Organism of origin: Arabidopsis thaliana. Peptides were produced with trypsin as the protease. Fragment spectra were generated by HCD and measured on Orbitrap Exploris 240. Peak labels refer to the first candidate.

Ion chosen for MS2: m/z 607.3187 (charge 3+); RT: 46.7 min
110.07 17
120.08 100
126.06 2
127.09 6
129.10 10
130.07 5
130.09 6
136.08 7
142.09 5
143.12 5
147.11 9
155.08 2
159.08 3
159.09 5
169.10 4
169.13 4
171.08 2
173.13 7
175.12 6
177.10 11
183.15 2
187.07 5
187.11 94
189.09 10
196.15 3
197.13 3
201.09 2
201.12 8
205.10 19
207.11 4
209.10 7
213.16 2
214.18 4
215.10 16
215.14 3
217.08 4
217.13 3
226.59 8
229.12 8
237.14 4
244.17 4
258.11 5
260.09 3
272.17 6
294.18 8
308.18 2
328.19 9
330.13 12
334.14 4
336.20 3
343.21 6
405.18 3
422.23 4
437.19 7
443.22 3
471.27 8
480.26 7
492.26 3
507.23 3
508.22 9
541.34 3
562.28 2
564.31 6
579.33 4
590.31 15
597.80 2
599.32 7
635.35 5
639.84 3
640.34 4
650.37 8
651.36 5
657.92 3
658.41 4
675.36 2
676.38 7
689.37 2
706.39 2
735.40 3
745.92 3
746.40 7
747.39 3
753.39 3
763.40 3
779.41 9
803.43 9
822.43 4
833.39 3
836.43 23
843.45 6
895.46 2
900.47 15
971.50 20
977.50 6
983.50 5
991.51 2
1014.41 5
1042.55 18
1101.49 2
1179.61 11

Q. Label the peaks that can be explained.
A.
immonium F: 120.08
a2: 187.11
y9: 971.50
y10: 1042.55
immonium H: 110.07
b2: 215.10
y11++: 590.31
y8: 900.47
b3: 330.13
y11: 1179.61
int VDL: 328.19
y15++: 803.43
y4: 471.27
int DL: 229.12
int DL-CO: 201.12
y6: 746.40
y5: 599.32
int HA: 209.10
int GP-CO: 127.09
y7: 843.45
y2: 272.17
y3: 343.21
y1: 175.12
b10: 977.50
int VH: 237.14
int AP: 169.10
y7++: 422.23
y12++ isotope: 640.34
b4: 443.22
y14++: 745.92
int VVH: 336.20
y12++: 639.84
y13++: 689.37
int LV: 213.16
int GP: 155.08

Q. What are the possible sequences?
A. DVDLVVHAAGPFQQAPR, 0.99